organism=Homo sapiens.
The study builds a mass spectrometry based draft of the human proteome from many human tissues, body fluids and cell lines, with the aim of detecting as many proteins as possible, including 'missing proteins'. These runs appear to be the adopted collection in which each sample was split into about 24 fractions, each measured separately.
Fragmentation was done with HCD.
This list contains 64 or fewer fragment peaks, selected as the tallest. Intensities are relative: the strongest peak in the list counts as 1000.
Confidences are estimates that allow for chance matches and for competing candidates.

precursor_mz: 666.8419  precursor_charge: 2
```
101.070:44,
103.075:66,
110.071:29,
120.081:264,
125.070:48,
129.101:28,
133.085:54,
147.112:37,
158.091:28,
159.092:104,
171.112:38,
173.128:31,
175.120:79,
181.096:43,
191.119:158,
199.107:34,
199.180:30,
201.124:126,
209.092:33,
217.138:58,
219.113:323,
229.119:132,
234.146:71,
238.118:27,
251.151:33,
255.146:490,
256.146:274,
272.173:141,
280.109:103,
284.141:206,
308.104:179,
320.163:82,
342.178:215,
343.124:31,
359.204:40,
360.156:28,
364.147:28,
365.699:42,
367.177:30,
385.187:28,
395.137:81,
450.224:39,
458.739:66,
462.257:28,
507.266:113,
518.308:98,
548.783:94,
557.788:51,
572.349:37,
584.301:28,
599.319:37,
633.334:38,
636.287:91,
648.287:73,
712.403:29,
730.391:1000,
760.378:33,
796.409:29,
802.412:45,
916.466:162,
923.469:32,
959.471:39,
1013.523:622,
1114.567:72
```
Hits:
1) FATPWPDFVPR (0.99)
Chemical formula: C66H89N15O15
Error: +2.2 ppm
Residues the ladder does not order: F1-A2, F8-V9
Matched peaks: {"120.081": "imm F", "158.091": "y1-NH3", "159.092": "imm W", "171.112": "internal-TP-CO", "175.120": "y1", "181.096": "internal-TP-H2O", "191.119": "a2", "199.107": "internal-TP", "219.113": "b2", "255.146": "y2-NH3", "256.146": "internal-PW-CO", "272.173": "y2", "284.141": "internal-PW", "320.163": "b3", "360.156": "internal-PDF", "365.699": "y6++", "367.177": "internal-TPW-H2O", "385.187": "internal-TPW", "450.224": "y7-NH3++", "458.739": "y7++", "507.266": "y8++", "518.308": "y4", "548.783": "y9-H2O++", "557.788": "y9++", "584.301": "y10-H2O++", "633.334": "y5", "730.391": "y6", "916.466": "y7", "1013.523": "y8", "1114.567": "y9"}